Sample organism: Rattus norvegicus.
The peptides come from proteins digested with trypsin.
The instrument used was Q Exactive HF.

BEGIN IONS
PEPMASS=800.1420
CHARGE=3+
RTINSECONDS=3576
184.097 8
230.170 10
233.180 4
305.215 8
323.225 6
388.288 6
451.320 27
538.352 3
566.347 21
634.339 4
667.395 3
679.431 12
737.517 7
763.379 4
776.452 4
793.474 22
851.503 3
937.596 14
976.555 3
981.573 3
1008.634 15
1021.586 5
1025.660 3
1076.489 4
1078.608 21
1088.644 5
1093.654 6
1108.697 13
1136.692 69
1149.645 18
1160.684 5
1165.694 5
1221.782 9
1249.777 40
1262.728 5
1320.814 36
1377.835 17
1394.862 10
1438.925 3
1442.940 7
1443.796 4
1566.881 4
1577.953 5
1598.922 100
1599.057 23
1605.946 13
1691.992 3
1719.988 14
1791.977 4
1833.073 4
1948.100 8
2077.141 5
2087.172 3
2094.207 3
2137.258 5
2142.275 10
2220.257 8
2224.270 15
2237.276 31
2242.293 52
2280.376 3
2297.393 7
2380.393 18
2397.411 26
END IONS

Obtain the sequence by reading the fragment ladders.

The precursor has m/z 800.1420 and charge 3+, which gives a neutral mass of 2397.404 Da.

y series, C-terminal residue first, counted from water plus a proton (19.018):
y1 451.320: +432.302 = K(+304.21)
y2 566.347: +115.027 = D
y3 679.431: +113.084 = L/I
y4 793.474: +114.043 = N
y 1021.586: +228.112 = a gap that could be D + L/I, or E + V, or M + P
y 1078.608: +57.022 = G
y 1149.645: +71.037 = A
y 1262.728: +113.083 = L/I
From the last y ion to the whole peptide (MH+): 1135.68 = a stretch of undetermined residues

b ions in order from the N-terminus, measured from a proton (1.007):
b1 737.517: +736.510 = K(+304.21) with the terminal +304.21
b3 937.596: +200.079 = a gap that could be A + E
b4 1008.634: +71.038 = A
b5 1136.692: +128.058 = Q
b6 1249.777: +113.085 = L/I
b7 1320.814: +71.037 = A
b8 1377.835: +57.021 = G
b 1605.946: +228.111 = a gap that could be D + L/I, or E + V, or M + P
b 1719.988: +114.042 = N
b 1833.073: +113.085 = L/I
b 1948.100: +115.027 = D
MH+ less water exceeds the last b ion by 432.30, corresponding to K(+304.21)

What the steps support is (+304.21)-K(+304.21)<gap 200.079>AQLAG<gap 228.111>NLDK(+304.21); they leave the rest open. L stands for leucine or isoleucine, which have the same mass.

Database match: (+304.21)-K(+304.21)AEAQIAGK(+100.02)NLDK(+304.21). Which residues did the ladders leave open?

The gap of 200.079 is AE, calculated 200.080.
The gap of 228.111 is K(+100.02), calculated 228.111.
Total: 2397.405 Da calculated, 2397.404 Da from the precursor.

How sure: 90%
Identified fragments:
| m/z | ion |
|---|---|
| 451.320 | y1 |
| 566.347 | y2 |
| 679.431 | y3 |
| 793.474 | y4 |
| 1021.586 | y5 |
| 1078.608 | y6 |
| 1149.645 | y7 |
| 1262.728 | y8 |
| 737.517 | b1 |
| 937.596 | b3 |
| 1008.634 | b4 |
| 1136.692 | b5 |
| 1249.777 | b6 |
| 1320.814 | b7 |
| 1377.835 | b8 |
| 1605.946 | b9 |
| 1719.988 | b10 |
| 1833.073 | b11 |
| 1948.100 | b12 |
| 776.452 | y4-NH3 |
| 1108.697 | a5 |
| 1221.782 | a6 |
| 1577.953 | a9 |
| 1691.992 | a10 |
| 305.215 | cleaved tag |